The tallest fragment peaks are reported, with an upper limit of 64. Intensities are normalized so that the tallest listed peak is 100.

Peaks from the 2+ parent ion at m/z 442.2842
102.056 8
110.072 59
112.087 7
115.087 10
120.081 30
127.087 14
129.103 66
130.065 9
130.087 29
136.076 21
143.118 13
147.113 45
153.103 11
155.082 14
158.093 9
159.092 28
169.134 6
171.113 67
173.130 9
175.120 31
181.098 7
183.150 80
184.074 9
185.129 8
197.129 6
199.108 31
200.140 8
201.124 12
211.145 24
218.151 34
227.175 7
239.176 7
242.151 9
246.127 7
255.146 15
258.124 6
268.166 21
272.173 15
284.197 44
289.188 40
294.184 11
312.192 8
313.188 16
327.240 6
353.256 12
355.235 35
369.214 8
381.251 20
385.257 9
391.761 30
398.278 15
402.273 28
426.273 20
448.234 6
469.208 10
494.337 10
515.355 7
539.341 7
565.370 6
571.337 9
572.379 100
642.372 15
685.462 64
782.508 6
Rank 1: TPLGILAAK (0.99)
Precursor error: -0.0 ppm
Cleavages seen: 8 of 8
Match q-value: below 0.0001
Protein: RNA processing factor 1 (NCU00404, Q7RYQ6)
Organism: Neurospora crassa
Observed mass: 882.554 Da
Order taken from the database: none
Peak annotations:
147.11 → y1
218.15 → y2
289.19 → y3
402.27 → y4
515.36 → y5
572.38 → y6
685.46 → y7
782.51 → y8
391.76 → y8^2
199.11 → b2
312.19 → b3
369.21 → b4
129.10 → y1-H2O
130.09 → y1-NH3
200.14 → y2-H2O
201.12 → y2-NH3
181.10 → b2-H2O
294.18 → b3-H2O
171.11 → a2
284.20 → a3
183.15 → internal PL-CO
185.13 → internal LA
211.15 → internal PL
227.18 → internal IL
268.17 → internal PLG
355.24 → internal GILA
381.25 → internal PLGI
494.34 → internal PLGIL
565.37 → internal PLGILA

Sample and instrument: The sample was prepared from Neurospora crassa. Sample conditions: strain: FGSC 2489; genotype: wild type; medium: Vogel's salts, pre-grown on 2% sucrose; treatment: D-xylose; dose: 2 mM; time: 2 minute. Protein digestion was performed with trypsin. These spectra were measured on Q Exactive.